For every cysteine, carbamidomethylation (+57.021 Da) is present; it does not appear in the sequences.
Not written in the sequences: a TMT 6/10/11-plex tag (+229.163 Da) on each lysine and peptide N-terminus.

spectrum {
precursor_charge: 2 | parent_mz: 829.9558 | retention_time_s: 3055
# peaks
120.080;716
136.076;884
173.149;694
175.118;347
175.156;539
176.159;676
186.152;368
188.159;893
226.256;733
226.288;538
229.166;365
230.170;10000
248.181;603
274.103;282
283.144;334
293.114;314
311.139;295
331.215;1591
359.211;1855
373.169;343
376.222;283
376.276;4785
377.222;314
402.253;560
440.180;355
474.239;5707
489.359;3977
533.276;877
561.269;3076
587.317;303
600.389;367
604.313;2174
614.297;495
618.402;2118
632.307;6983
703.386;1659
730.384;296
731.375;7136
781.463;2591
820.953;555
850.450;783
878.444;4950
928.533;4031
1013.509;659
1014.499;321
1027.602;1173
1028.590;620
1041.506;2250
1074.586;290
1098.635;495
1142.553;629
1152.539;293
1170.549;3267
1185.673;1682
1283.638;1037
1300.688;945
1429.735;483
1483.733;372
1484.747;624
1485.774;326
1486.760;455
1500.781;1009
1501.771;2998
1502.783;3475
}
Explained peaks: 376.276 (y1 +K) | 489.359 (y2 +L) | 618.402 (y3 +E) | 781.463 (y4 +Y) | 928.533 (y5 +F) | 1027.602 (y6 +V) | 1098.635 (y7 +A) | 1185.673 (y8 +S) | 1300.688 (y9 +D) | 359.211 (b1 +E) | 474.239 (b2 +D) | 561.269 (b3 +S) | 632.307 (b4 +A) | 731.375 (b5 +V) | 878.444 (b6 +F) | 1041.506 (b7 +Y) | 1170.549 (b8 +E) | 1283.638 (b9 +L) | 600.389 (y3-H2O) | 614.297 (b4-H2O) | 1152.539 (b8-H2O) | 331.215 (a1) | 533.276 (a3) | 604.313 (a4) | 703.386 (a5) | 850.450 (a6) | 1013.509 (a7) | 1142.553 (a8) | 820.953 (prec-H2O²⁺) | 274.103 (internal-DSA) | 283.144 (internal-FY-CO) | 293.114 (internal-YE) | 311.139 (internal-FY) | 373.169 (internal-DSAV) | 440.180 (internal-FYE) | 120.080 (F immonium) | 136.076 (Y immonium) | 230.170 (cleaved tag)
Putative IDs:
* EDSAVFYELK (0.99)
Backbone bonds with an ion: 9 of 9
Protein: Probable ATP-dependent RNA helicase DDX23 (DDX23, Q9BUQ8)
Location: 771-780
Neutral mass: 1657.897 Da

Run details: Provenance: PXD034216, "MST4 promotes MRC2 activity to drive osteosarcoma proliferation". The material is from Homo sapiens. Sample details: strain: SaOS-2; material: osteosarcoma cells; tmt mix: MST4 overexpression and empty vector control, three replicates each. Enzyme used for proteolysis: trypsin. Peptides were fragmented with HCD and the spectra were recorded on Orbitrap Fusion.